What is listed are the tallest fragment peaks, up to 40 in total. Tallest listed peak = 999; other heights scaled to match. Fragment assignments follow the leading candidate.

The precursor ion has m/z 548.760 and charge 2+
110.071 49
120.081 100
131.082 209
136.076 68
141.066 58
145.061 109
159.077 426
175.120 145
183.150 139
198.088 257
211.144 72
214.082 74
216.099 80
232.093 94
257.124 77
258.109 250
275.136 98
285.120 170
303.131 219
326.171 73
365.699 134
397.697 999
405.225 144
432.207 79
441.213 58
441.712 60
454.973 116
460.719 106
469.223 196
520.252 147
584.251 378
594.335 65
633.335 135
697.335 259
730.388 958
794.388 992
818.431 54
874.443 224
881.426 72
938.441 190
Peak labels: 175.120 is y1, 469.223 is y3, 584.251 is y4, 697.335 is y5, 794.388 is y6, 397.697 is y6++, 881.426 is y7, 441.213 is y7++, 938.441 is y8, 159.077 is b2, 216.099 is b3, 303.131 is b4, 405.225 is y3-CH4SO, 520.252 is y4-CH4SO, 633.335 is y5-CH4SO, 730.388 is y6-CH4SO, 365.699 is y6-CH4SO++, 432.207 is y7-H2O++, 874.443 is y8-CH4SO, 460.719 is y8-H2O++, 141.066 is b2-H2O, 198.088 is b3-H2O, 285.120 is b4-H2O, 131.082 is a2, 275.136 is a4, 145.061 is int(SG), 183.150 is int(PL-CO), 211.144 is int(PL), 214.082 is int(SGS-H2O), 232.093 is int(SGS), 326.171 is int(PLD), 120.081 is imm F, 441.712 is y7++ M+1
ID: ASGSPLDFM[+15.9949]R (confident, 99%)
PTMs: oxidation on M9 | Elemental formula: C46H73N13O16S | Calculated monoisotopic mass: 1095.5019 Da | Intensity explained: 92% | Cleavages seen: 7 of 9 | Protein: Tigger transposable element-derived protein 5 (TIGD5, Q53EQ6) | Observed mass: 1095.505 Da | Residues the ladder does not order: A1-S2, F8-M9

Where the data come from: The sample under study is from Homo sapiens. MS2 fragmentation method: HCD.